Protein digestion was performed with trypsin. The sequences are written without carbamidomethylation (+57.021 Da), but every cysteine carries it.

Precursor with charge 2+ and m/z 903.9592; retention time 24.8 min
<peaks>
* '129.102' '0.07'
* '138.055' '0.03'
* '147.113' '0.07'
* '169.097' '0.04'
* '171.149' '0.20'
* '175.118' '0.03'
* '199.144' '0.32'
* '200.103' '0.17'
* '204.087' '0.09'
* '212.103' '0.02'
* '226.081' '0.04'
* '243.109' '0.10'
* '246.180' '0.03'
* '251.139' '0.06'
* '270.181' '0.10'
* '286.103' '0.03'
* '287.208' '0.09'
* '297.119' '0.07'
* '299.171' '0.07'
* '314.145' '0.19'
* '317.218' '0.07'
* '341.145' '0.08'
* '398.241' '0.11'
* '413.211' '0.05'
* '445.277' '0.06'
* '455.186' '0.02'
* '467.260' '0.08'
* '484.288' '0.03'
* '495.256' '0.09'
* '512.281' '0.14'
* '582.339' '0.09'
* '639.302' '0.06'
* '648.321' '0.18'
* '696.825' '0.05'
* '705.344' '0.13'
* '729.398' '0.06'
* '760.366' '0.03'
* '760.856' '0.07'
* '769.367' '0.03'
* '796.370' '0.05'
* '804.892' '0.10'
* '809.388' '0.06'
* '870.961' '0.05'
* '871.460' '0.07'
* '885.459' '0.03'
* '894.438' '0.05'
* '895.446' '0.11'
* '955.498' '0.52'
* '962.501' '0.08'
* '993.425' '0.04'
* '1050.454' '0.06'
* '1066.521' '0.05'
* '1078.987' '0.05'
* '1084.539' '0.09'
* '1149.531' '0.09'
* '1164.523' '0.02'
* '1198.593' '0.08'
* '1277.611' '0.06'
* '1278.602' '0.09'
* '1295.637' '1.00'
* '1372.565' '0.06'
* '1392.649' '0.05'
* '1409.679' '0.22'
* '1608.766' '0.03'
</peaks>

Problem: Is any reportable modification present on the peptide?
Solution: Modifications to report: none.

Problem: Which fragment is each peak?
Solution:
  147.113 y1 +K
  246.180 y2 +V
  317.218 y3 +A
  445.277 y4 +Q
  582.339 y5 +H
  729.398 y6 +F
  955.498 y8 +PE
  1084.539 y9 +E
  1198.593 y10 +N
  1295.637 y11 +P
  648.321 y11²⁺
  1409.679 y12 +N
  705.344 y12²⁺
  769.367 y13²⁺ +Q
  1608.766 y14 +A
  804.892 y14²⁺
  199.144 b2 +VV
  270.181 b3 +A
  398.241 b4 +Q
  512.281 b5 +N
  129.102 y1-H2O
  1066.521 y9-H2O
  1278.602 y11-NH3
  1392.649 y12-NH3
  696.825 y12-NH3²⁺
  760.366 y13-H2O²⁺
  760.856 y13-NH3²⁺
  796.370 y14-NH3²⁺
  495.256 b5-NH3
  171.149 a2
  484.288 a5
  895.446 prec-NH3²⁺
  200.103 int(AQ)
  212.103 int(NP)
  243.109 int(QN)
  299.171 int(VAQ)
  314.145 int(AQN)
  341.145 int(PNE)
  413.211 int(VAQN)
  455.186 int(NPNE)

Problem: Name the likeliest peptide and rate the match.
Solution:
- VVAQNPNEPEFHQAVK (firm, 99%)

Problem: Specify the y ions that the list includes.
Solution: y1, y2, y3, y4, y5, y6, y8, y9, y10, y11, y12, y13 and y14.

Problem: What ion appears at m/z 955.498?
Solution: The peak at m/z 955.498 is the ion y8, which here means the last 8 residues (PEFHQAVK), charge 1+.

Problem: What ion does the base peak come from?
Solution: m/z 1295.637 represents y11, namely the last 11 residues (PNEPEFHQAVK), charge 1+.

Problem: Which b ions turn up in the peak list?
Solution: b2, b3, b4 and b5.